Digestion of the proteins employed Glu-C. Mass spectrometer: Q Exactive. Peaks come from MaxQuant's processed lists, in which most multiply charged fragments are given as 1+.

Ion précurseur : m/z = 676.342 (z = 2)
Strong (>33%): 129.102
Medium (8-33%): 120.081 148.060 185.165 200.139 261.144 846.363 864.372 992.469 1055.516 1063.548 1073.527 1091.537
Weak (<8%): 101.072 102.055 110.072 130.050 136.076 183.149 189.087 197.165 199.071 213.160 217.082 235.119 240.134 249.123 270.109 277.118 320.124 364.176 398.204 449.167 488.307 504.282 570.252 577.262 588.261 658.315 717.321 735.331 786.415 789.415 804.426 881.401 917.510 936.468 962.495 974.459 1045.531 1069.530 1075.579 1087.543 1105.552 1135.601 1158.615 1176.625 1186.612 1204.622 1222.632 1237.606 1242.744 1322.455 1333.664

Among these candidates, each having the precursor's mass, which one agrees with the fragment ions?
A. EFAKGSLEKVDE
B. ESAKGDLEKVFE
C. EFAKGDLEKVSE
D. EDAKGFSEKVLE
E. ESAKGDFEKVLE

Candidate E. Matched b and y ions by option: 5 for A, 7 for B, 5 for C, 9 for D and 13 for E.

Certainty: confident, 99%
Fragment matches: a1 102.055 | imm(F) 120.081 | y1-H2O 130.050 | y1 148.060 | a2 189.087 | b2-H2O 199.071 | b2 217.082 | y2 261.144 | b3-H2O 270.109 | internal-GDF 320.124 | b4-H2O 398.204 | internal-GDFE 449.167 | y4 488.307 | internal-FEKV 504.282 | b6-H2O 570.252 | b6 588.261 | b7-H2O 717.321 | b7 735.331 | b8-H2O 846.363 | b8 864.372 | y8 936.468 | b9-H2O 974.459 | b9 992.469 | a10 1063.548 | b10-H2O 1073.527 | b10 1091.537 | y10 1135.601 | a11 1176.625 | b11-H2O 1186.612 | b11 1204.622 | y11 1222.632